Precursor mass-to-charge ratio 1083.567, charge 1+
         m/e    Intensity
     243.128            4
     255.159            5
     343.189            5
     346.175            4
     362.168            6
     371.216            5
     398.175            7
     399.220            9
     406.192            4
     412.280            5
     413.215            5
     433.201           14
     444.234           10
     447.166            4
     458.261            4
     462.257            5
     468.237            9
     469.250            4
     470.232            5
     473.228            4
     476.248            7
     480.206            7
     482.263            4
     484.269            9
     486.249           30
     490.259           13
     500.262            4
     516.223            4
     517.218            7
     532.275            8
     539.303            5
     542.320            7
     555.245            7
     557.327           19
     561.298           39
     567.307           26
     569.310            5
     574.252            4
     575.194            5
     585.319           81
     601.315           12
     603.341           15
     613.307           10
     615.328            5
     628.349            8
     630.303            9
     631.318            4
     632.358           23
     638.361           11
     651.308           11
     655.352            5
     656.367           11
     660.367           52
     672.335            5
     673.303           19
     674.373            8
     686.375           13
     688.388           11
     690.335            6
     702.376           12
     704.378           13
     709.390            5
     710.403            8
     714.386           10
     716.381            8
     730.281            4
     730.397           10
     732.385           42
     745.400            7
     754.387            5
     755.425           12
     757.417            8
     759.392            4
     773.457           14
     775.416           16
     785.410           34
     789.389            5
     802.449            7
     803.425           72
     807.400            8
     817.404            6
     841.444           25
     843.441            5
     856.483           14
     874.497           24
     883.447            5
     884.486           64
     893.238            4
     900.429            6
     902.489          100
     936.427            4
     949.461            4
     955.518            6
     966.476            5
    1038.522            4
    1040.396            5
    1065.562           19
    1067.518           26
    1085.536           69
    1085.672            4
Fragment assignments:
841.444,y7+
243.128,b2+ +EI
371.216,b3+ +K
486.249,b4+ +D
585.319,b5+ +V
732.385,b6+ +F
803.425,b7+ +A
902.489,b8+ +V
468.237,b4-H2O+
567.307,b5-H2O+
714.386,b6-H2O+
785.410,b7-H2O+
884.486,b8-H2O+
458.261,a4+
557.327,a5+
775.416,a7+
874.497,a8+
1065.562,parent-H2O+
343.189,internal KDV
362.168,internal DVF
433.201,internal DVFA
490.259,internal KDVF
Proposed peptide: EIKDVFAVY
Match confidence: confident
Modifications: none; Elemental formula: C52H78N10O15; Calculated monoisotopic mass: 1082.5648 Da; Protein: DNA-directed RNA polymerase I subunit RPA1 (POLR1A, O95602); Location: 1624-1632; Protein's organism: Homo sapiens; Observed mass: 1082.560 Da

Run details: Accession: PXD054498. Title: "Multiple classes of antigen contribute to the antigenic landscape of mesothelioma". The material is from Homo sapiens. Sample details: material: pleural effusion cells; clinical group: epithelioid malignant pleural mesothelioma; extract: HLA class I peptides (W6/32 immunoprecipitation). The peptides went into the measurement without being digested by a protease. The instrument used was Bruker Daltonics timsTOF series.